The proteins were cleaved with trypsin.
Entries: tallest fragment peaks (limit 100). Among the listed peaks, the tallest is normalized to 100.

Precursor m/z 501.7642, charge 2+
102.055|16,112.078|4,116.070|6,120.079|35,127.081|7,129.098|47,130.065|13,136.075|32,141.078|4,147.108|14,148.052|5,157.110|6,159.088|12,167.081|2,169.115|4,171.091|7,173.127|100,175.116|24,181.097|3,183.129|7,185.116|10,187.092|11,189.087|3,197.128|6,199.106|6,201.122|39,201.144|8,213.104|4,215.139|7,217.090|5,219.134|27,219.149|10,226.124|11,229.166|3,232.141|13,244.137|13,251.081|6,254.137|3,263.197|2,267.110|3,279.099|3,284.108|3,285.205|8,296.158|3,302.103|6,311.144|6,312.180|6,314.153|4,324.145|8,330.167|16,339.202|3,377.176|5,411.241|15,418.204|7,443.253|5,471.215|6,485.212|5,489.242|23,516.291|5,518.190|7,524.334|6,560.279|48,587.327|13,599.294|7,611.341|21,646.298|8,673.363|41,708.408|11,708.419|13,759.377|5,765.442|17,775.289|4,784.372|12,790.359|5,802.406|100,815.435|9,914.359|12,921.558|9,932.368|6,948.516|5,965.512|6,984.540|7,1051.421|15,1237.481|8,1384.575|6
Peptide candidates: {"SIELAANER": "99%"}
Modified residues: none; Chemical formula: C41H71N13O16; Precursor error: -0.3 ppm; Share of listed intensity explained: 39%; Cleavages seen: 6 of 8; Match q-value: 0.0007; Order not fixed by the main ion series: S1-I2, N7-E8
Identified fragments: 102.055 imm E; 157.110 y1-H2O; 173.127 a2; 175.116 y1; 201.122 b2; 330.167 b3; 418.204 y3; 443.253 b4; 489.242 y4; 560.279 y5; 673.363 y6; 802.406 y7